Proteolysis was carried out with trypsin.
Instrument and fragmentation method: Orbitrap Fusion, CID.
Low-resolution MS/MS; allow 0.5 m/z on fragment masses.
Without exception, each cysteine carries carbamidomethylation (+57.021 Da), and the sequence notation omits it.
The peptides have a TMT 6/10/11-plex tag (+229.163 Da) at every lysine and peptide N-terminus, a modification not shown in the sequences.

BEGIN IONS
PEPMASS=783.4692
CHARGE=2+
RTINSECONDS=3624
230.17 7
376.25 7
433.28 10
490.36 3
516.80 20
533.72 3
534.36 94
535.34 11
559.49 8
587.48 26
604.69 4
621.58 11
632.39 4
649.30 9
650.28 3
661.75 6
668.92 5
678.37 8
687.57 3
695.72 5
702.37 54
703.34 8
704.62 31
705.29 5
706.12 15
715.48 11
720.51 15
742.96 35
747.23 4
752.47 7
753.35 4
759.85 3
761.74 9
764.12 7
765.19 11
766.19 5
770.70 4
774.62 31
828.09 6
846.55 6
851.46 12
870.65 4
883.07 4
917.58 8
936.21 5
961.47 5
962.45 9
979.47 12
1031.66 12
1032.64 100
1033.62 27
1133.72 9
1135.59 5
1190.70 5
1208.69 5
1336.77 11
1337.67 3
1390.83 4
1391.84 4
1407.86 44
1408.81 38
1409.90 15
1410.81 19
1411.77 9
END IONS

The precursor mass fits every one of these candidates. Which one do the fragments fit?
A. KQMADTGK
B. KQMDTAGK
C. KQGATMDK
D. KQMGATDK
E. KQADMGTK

Chosen: A (KQMADTGK).

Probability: 99%
Assigned peaks: 376.25 = y1; 433.28 = y2; 534.36 = y3; 649.30 = y4; 720.51 = y5; 851.46 = y6; 979.47 = y7; 490.36 = y7^2+; 587.48 = b1; 715.48 = b2; 846.55 = b3; 917.58 = b4; 1032.64 = b5; 516.80 = b5^2+; 1133.72 = b6; 1190.70 = b7; 632.39 = y4-NH3; 702.37 = y5-H2O; 961.47 = y7-H2O; 962.45 = y7-NH3; 559.49 = a1; 687.57 = a2; 774.62 = precursor-H2O^2+; 535.34 = y3 13C; 650.28 = y4 13C; 703.34 = y5-H2O 13C; 1033.62 = b5 13C